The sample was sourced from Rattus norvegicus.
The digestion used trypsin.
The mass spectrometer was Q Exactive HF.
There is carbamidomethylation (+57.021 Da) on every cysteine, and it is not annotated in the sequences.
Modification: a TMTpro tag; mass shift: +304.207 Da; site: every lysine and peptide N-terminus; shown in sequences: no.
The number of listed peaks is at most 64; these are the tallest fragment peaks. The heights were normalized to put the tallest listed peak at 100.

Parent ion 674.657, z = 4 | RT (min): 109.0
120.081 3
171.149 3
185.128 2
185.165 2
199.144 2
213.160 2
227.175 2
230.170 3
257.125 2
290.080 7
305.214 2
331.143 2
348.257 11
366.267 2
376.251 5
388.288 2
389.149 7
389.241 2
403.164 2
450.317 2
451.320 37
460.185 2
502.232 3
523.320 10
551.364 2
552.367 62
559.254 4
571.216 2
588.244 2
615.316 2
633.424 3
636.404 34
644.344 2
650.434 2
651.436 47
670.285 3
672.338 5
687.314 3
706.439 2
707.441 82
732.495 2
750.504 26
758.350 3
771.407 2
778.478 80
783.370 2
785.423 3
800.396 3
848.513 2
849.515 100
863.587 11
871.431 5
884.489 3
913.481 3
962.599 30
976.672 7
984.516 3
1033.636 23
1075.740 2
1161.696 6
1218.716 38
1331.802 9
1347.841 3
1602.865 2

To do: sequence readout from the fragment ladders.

The neutral mass is 2694.599 Da for the 4+ precursor at m/z 674.657.

y ions in order from the C-terminus, measured from water plus a proton (19.018):
y1 451.320: +432.302 = K(+304.21)
y2 552.367: +101.047 = T
y3 651.436: +99.069 = V
y4 750.504: +99.068 = V
y5 863.587: +113.083 = L/I
y6 976.672: +113.085 = L/I
y7 1075.740: +99.068 = V
Difference between MH+ and the last y ion: 1619.87 = residues not identified by this step

Here is the b series, read from the N-terminus and starting from a proton (1.007):
b1 376.251: +375.244 = A with the terminal +304.21
b2 523.320: +147.069 = F
b3 636.404: +113.084 = L/I
b4 707.441: +71.037 = A
b5 778.478: +71.037 = A
b6 849.515: +71.037 = A
b7 962.599: +113.084 = L/I
b8 1033.636: +71.037 = A
b9 1161.696: +128.060 = Q
b10 1218.716: +57.020 = G
b11 1331.802: +113.086 = L/I

Across the two ladders, b 1331.802 to the complement of y 1075.740: 289.07 = a gap that may be C(+57.02) + E (this step gives no order)

The steps fix AFLAAALAQGL[289.07]VLLVVTK, where a mass stands for residues that they leave open. L stands for leucine or isoleucine, which have the same mass.

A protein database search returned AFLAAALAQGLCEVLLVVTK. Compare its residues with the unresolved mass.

C(cam)E accounts for the 289.07 gap (calc. 289.073).
The whole peptide comes to 2694.600 Da, against 2694.599 measured.

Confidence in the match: 0.99
Identified fragments: 120.081: immonium F | 171.149: int. VV-CO | 185.128: int. LA | 185.165: int. VL-CO | 199.144: int. VV | 213.160: int. VL | 227.175: int. LL | 257.125: int. AQG | 290.080: int. CE | 305.214: tag ion | 331.143: int. GLC | 348.257: a1 | 376.251: b1 | 389.149: int. CEV | 403.164: int. LCE | 451.320: y1 | 460.185: int. GLCE | 502.232: int. LCEV | 523.320: b2 | 552.367: y2 | 633.424: y3-H2O | 636.404: b3 | 651.436: y3 | 707.441: b4 | 732.495: y4-H2O | 750.504: y4 | 778.478: b5 | 849.515: b6 | 863.587: y5 | 962.599: b7 | 976.672: y6 | 1033.636: b8 | 1075.740: y7 | 1161.696: b9 | 1218.716: b10 | 1331.802: b11 | 1602.865: b13-H2O